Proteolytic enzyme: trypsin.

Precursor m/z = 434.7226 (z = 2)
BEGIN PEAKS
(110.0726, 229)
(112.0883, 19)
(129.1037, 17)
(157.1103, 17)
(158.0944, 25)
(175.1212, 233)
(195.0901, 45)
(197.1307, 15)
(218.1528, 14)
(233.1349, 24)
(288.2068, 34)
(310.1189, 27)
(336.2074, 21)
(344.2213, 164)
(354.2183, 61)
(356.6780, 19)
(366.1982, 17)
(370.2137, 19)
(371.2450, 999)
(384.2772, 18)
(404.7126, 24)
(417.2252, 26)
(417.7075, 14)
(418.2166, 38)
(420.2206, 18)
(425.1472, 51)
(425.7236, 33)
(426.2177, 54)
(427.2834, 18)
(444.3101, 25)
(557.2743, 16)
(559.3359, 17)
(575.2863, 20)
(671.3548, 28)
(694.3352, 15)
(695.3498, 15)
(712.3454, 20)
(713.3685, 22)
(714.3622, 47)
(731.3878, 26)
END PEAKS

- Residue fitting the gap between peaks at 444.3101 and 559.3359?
  Delta = 115.0258; match: aspartate (D) (residue mass 115.0269).

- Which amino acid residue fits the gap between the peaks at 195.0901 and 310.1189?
  gap=115.0288; residue=aspartate (D); residue mass=115.0269

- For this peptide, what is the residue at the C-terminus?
  R (arginine).

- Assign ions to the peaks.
  110.0726: imm H, 112.0883: imm R-NH3, 157.1103: y1-H2O, 158.0944: y1-NH3, 175.1212: y1, 195.0901: b2, 310.1189: b3, 366.1982: y6(2+), 425.1472: b4, 425.7236: precursor-H2O(2+), 426.2177: precursor-NH3(2+), 427.2834: y3-NH3, 444.3101: y3, 559.3359: y4, 694.3352: b6, 714.3622: y6-NH3, 731.3878: y6

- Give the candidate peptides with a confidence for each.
  HGDDLRR
P(correct): 98%

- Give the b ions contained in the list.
  b2, b3, b4 and b6.

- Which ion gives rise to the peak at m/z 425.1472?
  Ion: b4. m/z: 425.1472. Corresponds to the first 4 residues (HGDD), charge 1+.